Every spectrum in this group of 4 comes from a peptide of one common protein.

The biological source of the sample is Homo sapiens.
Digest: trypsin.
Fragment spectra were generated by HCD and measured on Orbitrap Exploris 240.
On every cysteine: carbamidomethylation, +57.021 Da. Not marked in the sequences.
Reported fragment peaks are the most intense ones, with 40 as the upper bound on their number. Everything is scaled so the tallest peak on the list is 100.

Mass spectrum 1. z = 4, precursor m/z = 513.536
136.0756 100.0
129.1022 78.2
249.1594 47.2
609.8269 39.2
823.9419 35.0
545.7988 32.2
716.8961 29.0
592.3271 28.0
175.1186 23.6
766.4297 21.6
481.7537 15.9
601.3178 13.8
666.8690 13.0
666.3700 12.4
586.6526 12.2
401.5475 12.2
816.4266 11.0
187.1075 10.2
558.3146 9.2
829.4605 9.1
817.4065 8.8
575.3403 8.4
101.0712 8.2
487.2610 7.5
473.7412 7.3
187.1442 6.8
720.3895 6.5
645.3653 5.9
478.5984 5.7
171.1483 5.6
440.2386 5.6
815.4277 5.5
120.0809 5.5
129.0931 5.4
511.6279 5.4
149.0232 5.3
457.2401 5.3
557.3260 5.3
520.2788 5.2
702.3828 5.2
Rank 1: YLKDVTLQKQCVPFRR (prob. 99%)
Peak identities:
m/z 136.0756: imm(Y)
m/z 249.1594: a2
m/z 609.8269: y9²⁺
m/z 823.9419: y13²⁺
m/z 545.7988: y8²⁺
m/z 716.8961: y11²⁺
m/z 592.3271: y14³⁺
m/z 175.1186: y1
m/z 766.4297: y12²⁺
m/z 481.7537: y7²⁺
m/z 601.3178: y9-NH3²⁺
m/z 666.8690: y10²⁺ isotope
m/z 666.3700: y10²⁺
m/z 558.3146: y4-NH3
m/z 817.4065: y6-NH3
m/z 575.3403: y4
m/z 101.0712: imm(Q)
m/z 720.3895: b6
m/z 815.4277: y13-NH3²⁺
m/z 120.0809: imm(F)
m/z 557.3260: y4-H2O
m/z 520.2788: b4
m/z 702.3828: b6-H2O

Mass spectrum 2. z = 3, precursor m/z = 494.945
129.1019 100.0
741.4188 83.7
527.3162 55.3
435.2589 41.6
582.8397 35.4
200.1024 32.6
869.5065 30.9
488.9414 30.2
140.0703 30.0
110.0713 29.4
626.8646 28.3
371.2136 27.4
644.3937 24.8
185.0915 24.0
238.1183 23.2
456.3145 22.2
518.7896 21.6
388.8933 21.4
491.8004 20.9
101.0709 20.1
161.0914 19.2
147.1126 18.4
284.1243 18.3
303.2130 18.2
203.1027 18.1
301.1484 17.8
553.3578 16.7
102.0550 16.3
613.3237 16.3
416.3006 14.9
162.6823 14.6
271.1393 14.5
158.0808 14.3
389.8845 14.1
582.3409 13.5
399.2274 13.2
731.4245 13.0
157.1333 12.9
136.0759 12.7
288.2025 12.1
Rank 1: ETAQAIKGMHIRK (prob. 99%)
Peak identities:
m/z 129.1019: y1-H2O
m/z 741.4188: y6
m/z 527.3162: y9²⁺
m/z 435.2589: y7²⁺
m/z 582.8397: y10-NH3²⁺
m/z 200.1024: internal-AQ
m/z 869.5065: y7
m/z 488.9414: precursor-H2O³⁺
m/z 110.0713: imm(H)
m/z 626.8646: y11²⁺
m/z 371.2136: y6²⁺
m/z 491.8004: y8²⁺
m/z 101.0709: imm(Q)
m/z 147.1126: y1
m/z 284.1243: b3-H2O
m/z 303.2130: y2
m/z 203.1027: a2
m/z 301.1484: internal-TAQ
m/z 553.3578: y4
m/z 102.0550: a1
m/z 416.3006: y3
m/z 271.1393: internal-AQA

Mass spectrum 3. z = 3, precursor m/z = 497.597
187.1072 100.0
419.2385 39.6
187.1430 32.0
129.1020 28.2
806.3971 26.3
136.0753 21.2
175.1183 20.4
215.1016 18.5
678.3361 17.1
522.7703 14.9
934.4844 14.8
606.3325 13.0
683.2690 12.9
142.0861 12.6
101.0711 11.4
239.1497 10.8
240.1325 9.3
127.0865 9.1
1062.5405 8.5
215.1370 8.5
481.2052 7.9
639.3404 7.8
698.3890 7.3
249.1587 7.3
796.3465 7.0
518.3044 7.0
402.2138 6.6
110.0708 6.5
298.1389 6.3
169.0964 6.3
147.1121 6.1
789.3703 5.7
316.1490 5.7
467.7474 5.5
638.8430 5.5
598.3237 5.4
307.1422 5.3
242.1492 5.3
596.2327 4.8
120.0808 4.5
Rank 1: DVTLQKQCVPFR (prob. 99%)
Peak identities:
m/z 187.1072: a2
m/z 419.2385: y3
m/z 187.1430: internal-TL-CO
m/z 806.3971: y6
m/z 175.1183: y1
m/z 215.1016: b2
m/z 678.3361: y5
m/z 934.4844: y7
m/z 101.0711: imm(Q)
m/z 1062.5405: y8
m/z 215.1370: internal-TL
m/z 639.3404: y10²⁺ isotope
m/z 518.3044: y4
m/z 402.2138: y3-NH3
m/z 298.1389: b3-H2O
m/z 789.3703: y6-NH3
m/z 316.1490: b3
m/z 467.7474: y7²⁺
m/z 638.8430: y10²⁺
m/z 242.1492: internal-LQ
m/z 120.0808: imm(F)

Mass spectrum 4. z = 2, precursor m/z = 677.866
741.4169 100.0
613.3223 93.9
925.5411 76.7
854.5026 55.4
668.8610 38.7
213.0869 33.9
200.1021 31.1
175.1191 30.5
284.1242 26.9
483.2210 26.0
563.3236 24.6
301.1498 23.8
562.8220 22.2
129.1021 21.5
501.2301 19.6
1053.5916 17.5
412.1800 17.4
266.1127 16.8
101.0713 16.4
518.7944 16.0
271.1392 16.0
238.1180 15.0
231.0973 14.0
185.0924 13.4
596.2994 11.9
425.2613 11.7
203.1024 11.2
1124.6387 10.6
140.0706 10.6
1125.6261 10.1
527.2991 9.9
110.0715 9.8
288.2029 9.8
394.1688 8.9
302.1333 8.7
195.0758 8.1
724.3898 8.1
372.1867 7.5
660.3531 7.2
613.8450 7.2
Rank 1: ETAQAIKGMHIR (prob. 99%)
Peak identities:
m/z 741.4169: y6
m/z 613.3223: y5
m/z 925.5411: y8
m/z 854.5026: y7
m/z 668.8610: precursor-H2O²⁺
m/z 213.0869: b2-H2O
m/z 200.1021: internal-AQ
m/z 175.1191: y1
m/z 284.1242: b3-H2O
m/z 483.2210: b5-H2O
m/z 563.3236: y10²⁺ isotope
m/z 301.1498: internal-TAQ
m/z 562.8220: y10²⁺
m/z 501.2301: b5
m/z 1053.5916: y9
m/z 412.1800: b4-H2O
m/z 101.0713: imm(Q)
m/z 518.7944: y9-NH3²⁺
m/z 271.1392: internal-AQA
m/z 231.0973: b2
m/z 596.2994: b6-H2O
m/z 425.2613: y3
m/z 203.1024: a2
m/z 1124.6387: y10
m/z 527.2991: y9²⁺
m/z 110.0715: imm(H)
m/z 288.2029: y2
m/z 302.1333: b3
m/z 724.3898: b7-H2O
m/z 372.1867: internal-TAQA

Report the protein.
Large ribosomal subunit protein uL22 (RPL17, P18621).

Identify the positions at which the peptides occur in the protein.
ETAQAIKGMHIR (31-42), ETAQAIKGMHIRK (31-43), YLKDVTLQKQCVPFRR (47-62), DVTLQKQCVPFR (50-61).

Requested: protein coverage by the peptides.
Sequence coverage is 16% (29 of 184 residues).